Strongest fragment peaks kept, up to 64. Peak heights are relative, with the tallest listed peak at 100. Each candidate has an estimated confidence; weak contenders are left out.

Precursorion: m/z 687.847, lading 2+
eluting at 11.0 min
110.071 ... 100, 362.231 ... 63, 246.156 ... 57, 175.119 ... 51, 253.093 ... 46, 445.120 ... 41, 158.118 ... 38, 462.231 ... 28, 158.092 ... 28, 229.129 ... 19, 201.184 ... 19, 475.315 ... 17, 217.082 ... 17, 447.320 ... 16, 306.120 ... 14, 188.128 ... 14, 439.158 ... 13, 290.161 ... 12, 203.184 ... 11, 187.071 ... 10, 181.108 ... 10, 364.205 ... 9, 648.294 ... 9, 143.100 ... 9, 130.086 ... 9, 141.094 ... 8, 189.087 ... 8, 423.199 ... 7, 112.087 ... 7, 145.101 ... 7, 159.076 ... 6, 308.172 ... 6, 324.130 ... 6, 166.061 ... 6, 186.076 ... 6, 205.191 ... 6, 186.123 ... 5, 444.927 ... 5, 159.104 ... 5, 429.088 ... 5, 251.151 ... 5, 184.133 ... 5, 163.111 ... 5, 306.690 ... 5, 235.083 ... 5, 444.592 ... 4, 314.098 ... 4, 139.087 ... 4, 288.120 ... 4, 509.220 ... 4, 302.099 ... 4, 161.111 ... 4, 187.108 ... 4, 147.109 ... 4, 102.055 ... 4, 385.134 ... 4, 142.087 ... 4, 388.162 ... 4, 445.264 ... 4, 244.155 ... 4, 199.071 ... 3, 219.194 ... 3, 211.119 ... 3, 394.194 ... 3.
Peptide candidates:
1) [iTRAQ8plex]-GIHDADSEAR 99%
Calculated mass: 1373.6842 Da | Share of listed intensity explained: 61% | Cleavages seen: 6 of 9 | Protein match: Cytoplasmic linker associated protein 1 (Clasp1, F1LNQ9)
What each peak is:
imm. E	102.055
imm. H	110.071
imm. R-NH3	112.087
y1-NH3	158.092
int. DA-CO	159.076
y1	175.119
int. DA	187.071
int. SE-CO	189.087
int. SE-H2O	199.071
int. SE	217.082
y2-NH3	229.129
y2	246.156
int. IH	251.151
int. HD	253.093
int. SEA	288.120
int. DAD	302.099
int. HDA	324.130
b1	362.231
int. HDAD	439.158
a2	447.320
y4	462.231
b2	475.315
y6	648.294

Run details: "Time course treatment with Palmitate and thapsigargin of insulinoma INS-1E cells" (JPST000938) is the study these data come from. The sample was obtained from Rattus rattus. Sample details: material: INS-1E insulinoma cells; strain: INS-1E. Proteolysis was carried out with trypsin. Recorded with HCD fragmentation (instrument: LTQ Orbitrap Velos).